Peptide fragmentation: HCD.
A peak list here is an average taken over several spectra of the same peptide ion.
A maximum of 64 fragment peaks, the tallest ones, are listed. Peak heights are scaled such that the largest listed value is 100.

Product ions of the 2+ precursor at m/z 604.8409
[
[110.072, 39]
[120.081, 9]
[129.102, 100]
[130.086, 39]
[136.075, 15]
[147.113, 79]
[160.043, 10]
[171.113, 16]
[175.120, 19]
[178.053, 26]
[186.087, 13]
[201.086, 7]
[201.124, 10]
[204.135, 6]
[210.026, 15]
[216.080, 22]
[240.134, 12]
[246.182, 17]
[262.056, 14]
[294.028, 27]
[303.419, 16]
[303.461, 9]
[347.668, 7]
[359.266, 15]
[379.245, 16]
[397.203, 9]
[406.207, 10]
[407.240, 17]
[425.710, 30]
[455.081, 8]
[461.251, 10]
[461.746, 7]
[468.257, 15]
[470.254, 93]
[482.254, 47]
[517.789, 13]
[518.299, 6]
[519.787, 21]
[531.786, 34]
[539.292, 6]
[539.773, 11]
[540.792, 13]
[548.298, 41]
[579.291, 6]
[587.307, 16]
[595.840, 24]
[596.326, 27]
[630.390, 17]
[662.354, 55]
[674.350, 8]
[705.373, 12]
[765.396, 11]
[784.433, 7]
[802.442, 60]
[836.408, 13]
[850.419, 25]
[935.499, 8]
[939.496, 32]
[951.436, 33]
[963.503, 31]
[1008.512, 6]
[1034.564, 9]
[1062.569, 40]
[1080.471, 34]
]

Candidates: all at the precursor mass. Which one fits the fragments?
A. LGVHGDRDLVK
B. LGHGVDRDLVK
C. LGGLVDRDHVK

Which one? A, LGVHGDRDLVK. Tally of matched b and y ions: 18 for A, 14 for B and 9 for C.

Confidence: 99%
Peak labels: Imm-H (110.072), y1-H2O (129.102), y1-NH3 (130.086), y1 (147.113), b2 (171.113), y2 (246.182), y3 (359.266), a4 (379.245), b4 (407.240), b8++ (425.710), y8-H2O++ (461.251), y8-NH3++ (461.746), y8++ (470.254), b9++ (482.254), y9++ (519.787), b10++ (531.786), y10-H2O++ (539.292), y10++ (548.298), b6 (579.291), precursor-H2O++ (595.840), precursor-NH3++ (596.326), y5 (630.390), y7-H2O (784.433), y7 (802.442), b8 (850.419), a9 (935.499), y8 (939.496), b9 (963.503), a10 (1034.564), b10 (1062.569)